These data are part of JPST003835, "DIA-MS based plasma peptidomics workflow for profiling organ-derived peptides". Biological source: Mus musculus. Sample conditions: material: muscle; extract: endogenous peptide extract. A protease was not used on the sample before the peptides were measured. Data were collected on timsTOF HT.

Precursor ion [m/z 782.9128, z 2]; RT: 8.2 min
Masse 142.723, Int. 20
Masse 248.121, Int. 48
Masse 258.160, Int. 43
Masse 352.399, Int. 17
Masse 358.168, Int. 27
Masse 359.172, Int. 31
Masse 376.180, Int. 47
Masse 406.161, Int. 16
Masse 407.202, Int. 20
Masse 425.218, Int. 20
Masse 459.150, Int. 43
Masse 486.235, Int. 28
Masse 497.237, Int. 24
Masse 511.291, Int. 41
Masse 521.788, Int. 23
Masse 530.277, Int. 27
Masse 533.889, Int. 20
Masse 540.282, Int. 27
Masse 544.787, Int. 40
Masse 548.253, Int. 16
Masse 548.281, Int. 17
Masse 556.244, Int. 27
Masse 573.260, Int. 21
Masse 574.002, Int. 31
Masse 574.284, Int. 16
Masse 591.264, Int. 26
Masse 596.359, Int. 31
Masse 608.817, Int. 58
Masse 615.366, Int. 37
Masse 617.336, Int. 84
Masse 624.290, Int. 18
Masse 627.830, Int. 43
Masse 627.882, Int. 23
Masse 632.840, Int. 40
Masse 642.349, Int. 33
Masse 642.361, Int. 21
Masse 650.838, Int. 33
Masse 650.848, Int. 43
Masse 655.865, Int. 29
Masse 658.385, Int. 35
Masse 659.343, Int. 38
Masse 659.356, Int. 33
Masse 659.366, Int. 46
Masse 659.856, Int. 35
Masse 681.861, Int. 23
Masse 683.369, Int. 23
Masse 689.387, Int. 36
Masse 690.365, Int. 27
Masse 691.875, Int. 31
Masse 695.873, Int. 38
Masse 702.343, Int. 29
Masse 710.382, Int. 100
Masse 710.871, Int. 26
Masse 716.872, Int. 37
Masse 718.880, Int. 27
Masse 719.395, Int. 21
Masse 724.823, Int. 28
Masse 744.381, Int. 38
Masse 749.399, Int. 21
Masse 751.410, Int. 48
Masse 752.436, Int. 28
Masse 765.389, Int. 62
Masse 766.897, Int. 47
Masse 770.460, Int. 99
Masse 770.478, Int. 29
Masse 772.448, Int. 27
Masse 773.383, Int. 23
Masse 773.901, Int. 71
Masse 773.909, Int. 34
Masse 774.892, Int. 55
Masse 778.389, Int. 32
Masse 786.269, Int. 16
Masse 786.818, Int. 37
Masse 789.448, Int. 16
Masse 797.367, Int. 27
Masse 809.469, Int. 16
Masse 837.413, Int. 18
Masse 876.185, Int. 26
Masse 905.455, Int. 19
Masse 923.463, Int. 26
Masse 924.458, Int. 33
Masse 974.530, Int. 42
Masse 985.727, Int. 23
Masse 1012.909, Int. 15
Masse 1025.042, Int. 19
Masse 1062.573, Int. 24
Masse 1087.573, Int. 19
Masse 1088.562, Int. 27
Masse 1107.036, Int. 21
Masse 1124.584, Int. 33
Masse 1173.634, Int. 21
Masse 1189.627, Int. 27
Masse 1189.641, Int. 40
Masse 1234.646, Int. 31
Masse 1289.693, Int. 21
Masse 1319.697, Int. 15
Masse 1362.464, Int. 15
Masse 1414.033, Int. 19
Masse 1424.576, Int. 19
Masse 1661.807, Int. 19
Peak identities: 248.121 [y2]; 376.180 [y3]; 591.264 [y5]; 923.463 [y8]; 690.365 [y12++]; 642.361 [b6]; 770.460 [b7]; 974.530 [b9]; 1189.627 [b11]; 659.343 [b12++]; 358.168 [y3-H2O]; 486.235 [y4-H2O]; 573.260 [y5-H2O]; 905.455 [y8-H2O]; 1234.646 [y11-NH3]; 617.336 [y11-H2O++]; 681.861 [y12-NH3++]; 425.218 [b4-NH3]; 752.436 [b7-H2O]; 809.469 [b8-H2O]; 650.838 [b12-NH3++]; 773.901 [p-H2O++]
Candidate: GQQKSLKGFSQQTQ - strong, 90%
Chemical formula: C66H109N21O23
Calculated monoisotopic mass: 1563.8005 Da
Precursor error: +6.7 ppm
Explained intensity: 26%
Measured neutral mass: 1563.811 Da